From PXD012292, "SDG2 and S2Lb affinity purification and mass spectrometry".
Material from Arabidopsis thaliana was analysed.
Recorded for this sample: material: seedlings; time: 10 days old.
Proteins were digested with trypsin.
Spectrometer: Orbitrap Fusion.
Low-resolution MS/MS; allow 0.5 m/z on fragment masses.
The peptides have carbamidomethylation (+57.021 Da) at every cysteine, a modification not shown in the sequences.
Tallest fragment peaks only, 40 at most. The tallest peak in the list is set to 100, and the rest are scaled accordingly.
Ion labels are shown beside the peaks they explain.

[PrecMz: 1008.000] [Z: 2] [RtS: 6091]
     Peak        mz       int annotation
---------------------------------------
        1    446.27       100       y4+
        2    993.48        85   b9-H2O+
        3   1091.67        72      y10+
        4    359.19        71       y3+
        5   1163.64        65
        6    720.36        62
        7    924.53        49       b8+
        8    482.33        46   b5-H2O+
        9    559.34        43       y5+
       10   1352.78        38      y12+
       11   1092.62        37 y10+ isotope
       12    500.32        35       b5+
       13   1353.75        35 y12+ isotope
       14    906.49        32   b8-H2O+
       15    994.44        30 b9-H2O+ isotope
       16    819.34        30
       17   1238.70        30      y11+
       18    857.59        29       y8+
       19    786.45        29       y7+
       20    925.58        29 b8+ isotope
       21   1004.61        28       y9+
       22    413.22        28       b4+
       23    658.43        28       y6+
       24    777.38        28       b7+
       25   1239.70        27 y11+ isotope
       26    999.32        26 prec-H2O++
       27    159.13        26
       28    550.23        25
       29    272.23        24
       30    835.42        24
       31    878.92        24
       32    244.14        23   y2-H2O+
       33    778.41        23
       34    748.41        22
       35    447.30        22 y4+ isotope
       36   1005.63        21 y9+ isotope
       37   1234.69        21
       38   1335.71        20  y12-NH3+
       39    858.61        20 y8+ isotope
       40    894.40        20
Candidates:
  (+26.02)-LGTDSYNFSFAQVLSPSR - 0.80
Neutral mass: 2013.985 Da